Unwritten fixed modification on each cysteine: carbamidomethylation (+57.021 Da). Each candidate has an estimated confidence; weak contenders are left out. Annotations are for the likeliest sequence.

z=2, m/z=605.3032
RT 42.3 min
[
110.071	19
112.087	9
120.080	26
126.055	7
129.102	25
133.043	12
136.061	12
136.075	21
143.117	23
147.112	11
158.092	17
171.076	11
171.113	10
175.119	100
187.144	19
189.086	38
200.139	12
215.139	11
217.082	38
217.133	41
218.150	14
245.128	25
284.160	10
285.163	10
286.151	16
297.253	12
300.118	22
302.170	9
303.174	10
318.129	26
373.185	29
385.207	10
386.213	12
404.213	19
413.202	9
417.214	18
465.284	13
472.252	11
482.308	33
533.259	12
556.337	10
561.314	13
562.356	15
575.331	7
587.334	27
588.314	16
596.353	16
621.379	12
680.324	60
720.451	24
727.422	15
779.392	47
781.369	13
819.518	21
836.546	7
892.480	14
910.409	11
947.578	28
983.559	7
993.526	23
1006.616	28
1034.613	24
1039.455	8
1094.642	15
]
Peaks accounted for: y6 = 680.32 | y7 = 779.39 | b2 = 217.08 | a2 = 189.09 | imm(F) = 120.08 | b3 = 318.13 | y1-18 = 129.10 | y9 = 993.53 | b3-18 = 300.12 | y4 = 404.21 | y2 = 218.15 | y8 = 892.48 | y2-18 = 200.14 | y5 = 533.26 | y1 = 147.11 | b4-18 = 413.20
Shortlist:
1) SETLVFEGEAK - 99%
Modified residues: none
Elemental formula: C53H84N12O20
Calculated mass: 1208.5925 Da
Precursor error: -0.5 ppm
Explained intensity: 32%
Backbone bonds with an ion: 8 of 10
Protein: BnaA05g27200D protein (BnaA05g27200D, A0A078F604)
Precursor neutral mass: 1208.592 Da
Order not fixed by the main ion series: S1-E2, G8-E9

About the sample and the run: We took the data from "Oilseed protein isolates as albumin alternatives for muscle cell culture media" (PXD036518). The sample: organism: Brassica napus; material: rapeseed protein isolate; extract: alkaline extraction, acid precipitation, soluble at pH 7.2, ultrafiltration 3 kDa. Proteolysis: trypsin. MS2 spectra: HCD, acquired on Orbitrap Exploris 480.